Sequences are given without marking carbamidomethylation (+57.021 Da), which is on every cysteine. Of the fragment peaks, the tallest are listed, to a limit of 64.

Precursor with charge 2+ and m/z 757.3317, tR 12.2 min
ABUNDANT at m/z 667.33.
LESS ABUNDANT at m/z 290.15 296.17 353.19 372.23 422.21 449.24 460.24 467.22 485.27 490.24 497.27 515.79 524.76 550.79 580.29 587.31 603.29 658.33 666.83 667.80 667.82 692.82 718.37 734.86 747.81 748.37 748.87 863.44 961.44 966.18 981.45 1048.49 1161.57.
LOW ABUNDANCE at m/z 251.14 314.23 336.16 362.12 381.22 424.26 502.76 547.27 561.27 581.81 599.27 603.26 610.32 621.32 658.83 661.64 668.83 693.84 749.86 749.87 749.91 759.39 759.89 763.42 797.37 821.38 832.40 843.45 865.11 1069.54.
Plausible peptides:
1) AGMETARDESLGNY, probability 0.99
Modified residues: none | Error: -1.7 ppm | Matched intensity: 19% | Cleavages seen: 8 of 13 | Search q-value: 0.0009 | Protein match: Protein HBT1 (HBT1, Q07653) | Residues: 679-692 | Observed mass: 1512.649 Da | Cleavage: one end was not made by the enzyme | Residues whose order the peaks leave open: A1-T5, N13-Y14
Explained peaks:
mz,ion
748.37,prec-H2O^2
1048.49,b10
353.19,y3
961.44,b9
490.24,b5
449.24,y4-NH3
1161.57,b11
296.17,y2
336.16,y3-NH3
797.37,y7
561.27,b6
832.40,b8

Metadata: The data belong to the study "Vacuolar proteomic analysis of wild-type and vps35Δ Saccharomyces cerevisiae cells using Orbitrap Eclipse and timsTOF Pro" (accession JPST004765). The biological material was derived from Saccharomyces cerevisiae. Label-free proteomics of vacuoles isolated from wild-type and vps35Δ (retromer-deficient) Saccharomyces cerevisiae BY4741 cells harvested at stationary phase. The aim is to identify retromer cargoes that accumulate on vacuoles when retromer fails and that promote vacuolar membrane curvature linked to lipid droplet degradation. The digesting enzyme was trypsin. Fragment tolerance: 0.5 m/z.